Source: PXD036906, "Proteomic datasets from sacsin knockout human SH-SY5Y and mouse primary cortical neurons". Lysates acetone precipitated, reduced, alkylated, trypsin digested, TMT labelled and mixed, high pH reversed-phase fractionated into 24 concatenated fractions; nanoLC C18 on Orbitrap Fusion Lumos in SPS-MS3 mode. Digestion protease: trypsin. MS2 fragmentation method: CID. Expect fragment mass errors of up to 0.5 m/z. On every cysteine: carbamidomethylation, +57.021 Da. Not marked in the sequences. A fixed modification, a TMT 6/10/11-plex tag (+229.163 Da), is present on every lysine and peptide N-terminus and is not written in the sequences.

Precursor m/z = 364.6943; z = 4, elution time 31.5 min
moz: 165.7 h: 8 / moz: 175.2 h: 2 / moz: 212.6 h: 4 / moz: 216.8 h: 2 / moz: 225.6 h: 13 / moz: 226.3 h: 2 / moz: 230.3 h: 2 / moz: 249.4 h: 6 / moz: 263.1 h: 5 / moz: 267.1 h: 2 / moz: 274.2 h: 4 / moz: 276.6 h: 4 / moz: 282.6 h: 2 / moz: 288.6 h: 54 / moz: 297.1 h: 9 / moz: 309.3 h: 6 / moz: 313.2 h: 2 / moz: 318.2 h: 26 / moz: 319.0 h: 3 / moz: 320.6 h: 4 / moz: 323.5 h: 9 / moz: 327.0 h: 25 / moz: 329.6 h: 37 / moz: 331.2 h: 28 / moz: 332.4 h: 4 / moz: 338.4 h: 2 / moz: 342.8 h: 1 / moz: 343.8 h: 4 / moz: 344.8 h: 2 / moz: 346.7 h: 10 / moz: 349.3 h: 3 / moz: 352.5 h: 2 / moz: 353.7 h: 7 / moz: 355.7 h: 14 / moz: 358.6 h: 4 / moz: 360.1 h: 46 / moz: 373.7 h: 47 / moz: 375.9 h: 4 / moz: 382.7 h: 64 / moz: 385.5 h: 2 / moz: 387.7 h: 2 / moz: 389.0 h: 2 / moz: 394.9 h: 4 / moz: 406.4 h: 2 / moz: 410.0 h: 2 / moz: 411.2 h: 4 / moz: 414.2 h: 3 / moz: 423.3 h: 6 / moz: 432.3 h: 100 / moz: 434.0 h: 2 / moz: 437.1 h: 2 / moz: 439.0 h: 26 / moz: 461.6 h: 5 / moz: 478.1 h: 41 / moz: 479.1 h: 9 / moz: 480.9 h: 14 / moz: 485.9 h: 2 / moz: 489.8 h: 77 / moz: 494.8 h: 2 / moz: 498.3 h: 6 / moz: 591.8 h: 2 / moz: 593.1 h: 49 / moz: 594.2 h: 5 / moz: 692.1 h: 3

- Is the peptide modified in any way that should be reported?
  No, there is none to report.

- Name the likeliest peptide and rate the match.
  1. TFDVEHSHVR	very strong, 99%

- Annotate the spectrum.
  432.3 -> y7++, 489.8 -> y8++, 382.7 -> y6++, 288.6 -> y7+++, 593.1 -> b3, 360.1 -> prec-H2O++++, 478.1 -> b2, 331.2 -> b1, 318.2 -> y5++, 327.0 -> y8+++, 480.9 -> y8-H2O++, 346.7 -> b4++, 297.1 -> b3++, 479.1 -> b2 M+1, 498.3 -> y4, 594.2 -> b3 M+1, 274.2 -> y2, 175.2 -> y1, 591.8 -> b8++